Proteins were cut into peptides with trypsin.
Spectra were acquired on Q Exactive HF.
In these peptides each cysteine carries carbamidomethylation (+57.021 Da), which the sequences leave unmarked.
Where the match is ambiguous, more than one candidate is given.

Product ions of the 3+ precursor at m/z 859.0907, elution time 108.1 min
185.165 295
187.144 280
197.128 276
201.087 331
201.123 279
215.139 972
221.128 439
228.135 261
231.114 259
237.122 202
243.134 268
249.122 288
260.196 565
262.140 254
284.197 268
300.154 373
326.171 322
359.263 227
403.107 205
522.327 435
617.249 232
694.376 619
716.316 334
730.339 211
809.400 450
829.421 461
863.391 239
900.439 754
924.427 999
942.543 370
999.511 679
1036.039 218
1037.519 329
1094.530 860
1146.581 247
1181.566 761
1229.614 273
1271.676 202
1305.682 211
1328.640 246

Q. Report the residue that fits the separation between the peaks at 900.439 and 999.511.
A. Gap of 99.072 observed, consistent with residue mass 99.068 for valine (V).

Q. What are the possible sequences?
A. AVISGDKNDVFTFSGLDDGDYVLK, 99%

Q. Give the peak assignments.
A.
IS internal 201.123
FT-CO internal 221.128
FT-H2O internal 231.114
FT internal 249.122
y2 260.196
b3 284.197
y3 359.263
DDGD internal 403.107
y4 522.327
y6 694.376
y7 809.400
b9 900.439
y8 924.427
b10 999.511
y9 1037.519
y10 1094.530
b11 1146.581
y11 1181.566
b12-H2O 1229.614
y12 1328.640

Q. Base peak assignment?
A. The peak at m/z 924.427 is assigned to y8, which represents the last 8 residues (DDGDYVLK), charge 1+.